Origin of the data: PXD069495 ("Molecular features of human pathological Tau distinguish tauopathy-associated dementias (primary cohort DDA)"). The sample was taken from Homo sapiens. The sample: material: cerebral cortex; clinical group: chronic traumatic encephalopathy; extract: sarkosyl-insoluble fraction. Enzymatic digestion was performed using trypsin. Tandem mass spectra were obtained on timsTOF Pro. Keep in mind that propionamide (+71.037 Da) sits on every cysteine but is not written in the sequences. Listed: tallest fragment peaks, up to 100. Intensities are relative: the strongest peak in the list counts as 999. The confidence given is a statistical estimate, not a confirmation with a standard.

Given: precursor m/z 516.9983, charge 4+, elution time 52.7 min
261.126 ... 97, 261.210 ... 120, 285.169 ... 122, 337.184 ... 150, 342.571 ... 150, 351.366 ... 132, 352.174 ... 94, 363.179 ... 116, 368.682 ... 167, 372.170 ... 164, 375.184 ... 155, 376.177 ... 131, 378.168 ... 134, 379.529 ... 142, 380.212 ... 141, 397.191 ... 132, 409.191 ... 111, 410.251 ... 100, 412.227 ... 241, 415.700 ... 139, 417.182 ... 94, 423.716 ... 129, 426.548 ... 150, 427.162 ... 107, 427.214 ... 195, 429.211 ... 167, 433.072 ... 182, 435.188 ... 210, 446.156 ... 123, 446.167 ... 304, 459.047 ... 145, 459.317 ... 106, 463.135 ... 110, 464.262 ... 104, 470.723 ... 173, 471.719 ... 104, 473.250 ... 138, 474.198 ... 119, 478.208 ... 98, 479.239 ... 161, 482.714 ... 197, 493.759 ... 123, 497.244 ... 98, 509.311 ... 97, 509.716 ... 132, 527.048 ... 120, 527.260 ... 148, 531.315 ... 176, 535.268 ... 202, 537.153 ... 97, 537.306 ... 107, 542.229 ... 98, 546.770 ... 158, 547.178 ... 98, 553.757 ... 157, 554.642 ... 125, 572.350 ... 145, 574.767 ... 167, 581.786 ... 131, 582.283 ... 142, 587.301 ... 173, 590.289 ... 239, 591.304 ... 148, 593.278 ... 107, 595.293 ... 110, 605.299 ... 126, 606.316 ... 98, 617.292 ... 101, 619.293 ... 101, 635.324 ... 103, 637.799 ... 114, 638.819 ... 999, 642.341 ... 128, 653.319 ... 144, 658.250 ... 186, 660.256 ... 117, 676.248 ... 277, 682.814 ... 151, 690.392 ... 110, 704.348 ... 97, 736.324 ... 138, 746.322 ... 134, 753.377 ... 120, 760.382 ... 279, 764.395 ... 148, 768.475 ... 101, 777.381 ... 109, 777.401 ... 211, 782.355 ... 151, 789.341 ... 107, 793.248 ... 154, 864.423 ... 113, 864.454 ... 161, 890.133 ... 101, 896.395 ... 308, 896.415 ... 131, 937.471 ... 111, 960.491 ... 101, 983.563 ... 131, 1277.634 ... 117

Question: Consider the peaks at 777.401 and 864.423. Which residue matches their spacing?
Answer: The peaks are 87.022 apart, matching serine (S) with residue mass 87.032.

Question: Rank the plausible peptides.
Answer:
1. TEWGSDLPSVESHLENHK, probability 0.99

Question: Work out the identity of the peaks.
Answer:
417.182 b3
423.716 y7-H2O++
446.167 int WGSD
474.198 b4
497.244 y8++
527.260 y4
546.770 y9++
581.786 y10-NH3++
582.283 y10-NH3++ M+1
590.289 y10++
638.819 y11++
658.250 b6-H2O
676.248 b6
760.382 y6-NH3
777.401 y6
789.341 b7
864.423 y7

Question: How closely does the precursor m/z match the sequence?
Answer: A theoretical m/z of 516.9960 puts the error at +4.5 ppm.